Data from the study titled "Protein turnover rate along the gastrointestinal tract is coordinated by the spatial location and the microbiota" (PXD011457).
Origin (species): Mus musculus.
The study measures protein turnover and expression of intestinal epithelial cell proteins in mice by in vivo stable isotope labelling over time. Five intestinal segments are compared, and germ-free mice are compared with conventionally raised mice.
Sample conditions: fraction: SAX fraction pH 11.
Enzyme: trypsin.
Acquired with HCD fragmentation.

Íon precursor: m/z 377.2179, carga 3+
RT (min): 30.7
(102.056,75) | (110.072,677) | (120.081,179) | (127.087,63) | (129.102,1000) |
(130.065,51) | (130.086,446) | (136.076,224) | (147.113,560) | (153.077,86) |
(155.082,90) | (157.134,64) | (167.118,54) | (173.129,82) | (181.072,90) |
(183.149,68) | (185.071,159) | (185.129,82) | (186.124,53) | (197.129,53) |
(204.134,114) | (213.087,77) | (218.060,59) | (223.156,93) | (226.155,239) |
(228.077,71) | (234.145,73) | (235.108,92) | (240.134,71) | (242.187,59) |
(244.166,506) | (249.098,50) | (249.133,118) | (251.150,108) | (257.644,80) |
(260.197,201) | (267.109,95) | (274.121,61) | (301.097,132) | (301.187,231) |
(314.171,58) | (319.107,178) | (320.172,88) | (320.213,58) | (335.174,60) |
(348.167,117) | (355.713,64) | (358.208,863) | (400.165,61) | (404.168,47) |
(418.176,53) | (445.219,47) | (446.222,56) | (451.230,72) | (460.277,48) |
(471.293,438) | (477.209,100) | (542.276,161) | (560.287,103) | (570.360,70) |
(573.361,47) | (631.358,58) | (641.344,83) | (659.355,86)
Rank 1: KLC(+57.02)GTVLGGPK (0.99)
Calculated mass: 1128.6325 Da
Precursor mass error: -0.6 ppm
Explained intensity: 55%
Taxon: Mus musculus
Order taken from the database: K1-L2, C3-T5
What each peak is:
(102.056,75) "?" | (110.072,677) "?" | (120.081,179) "?" | (127.087,63) "?" | (129.102,1000) "y(1)-H2O+" |
(130.065,51) "?" | (130.086,446) "y(1)-NH3+" | (136.076,224) "?" | (147.113,560) "y(1)+" | (153.077,86) "?" |
(155.082,90) "?" | (157.134,64) "?" | (167.118,54) "?" | (173.129,82) "?" | (181.072,90) "?" |
(183.149,68) "?" | (185.071,159) "?" | (185.129,82) "?" | (186.124,53) "?" | (197.129,53) "?" |
(204.134,114) "?" | (213.087,77) "?" | (218.060,59) "?" | (223.156,93) "?" | (226.155,239) "y(2)-H2O+" |
(228.077,71) "?" | (234.145,73) "?" | (235.108,92) "?" | (240.134,71) "?" | (242.187,59) "b(2)+" |
(244.166,506) "y(2)+" | (249.098,50) "?" | (249.133,118) "?" | (251.150,108) "?" | (257.644,80) "?" |
(260.197,201) "?" | (267.109,95) "?" | (274.121,61) "?" | (301.097,132) "C(+57.02)GT-H2O internal" | (301.187,231) "y(3)+" |
(314.171,58) "?" | (319.107,178) "C(+57.02)GT internal" | (320.172,88) "?" | (320.213,58) "?" | (335.174,60) "?" |
(348.167,117) "?" | (355.713,64) "y(8)-H2O++" | (358.208,863) "y(4)+" | (400.165,61) "?" | (404.168,47) "?" |
(418.176,53) "C(+57.02)GTV internal" | (445.219,47) "?" | (446.222,56) "?" | (451.230,72) "?" | (460.277,48) "?" |
(471.293,438) "y(5)+" | (477.209,100) "?" | (542.276,161) "b(5)-H2O+" | (560.287,103) "b(5)+" | (570.360,70) "y(6)+" |
(573.361,47) "?" | (631.358,58) "a(6)+" | (641.344,83) "b(6)-H2O+" | (659.355,86) "b(6)+"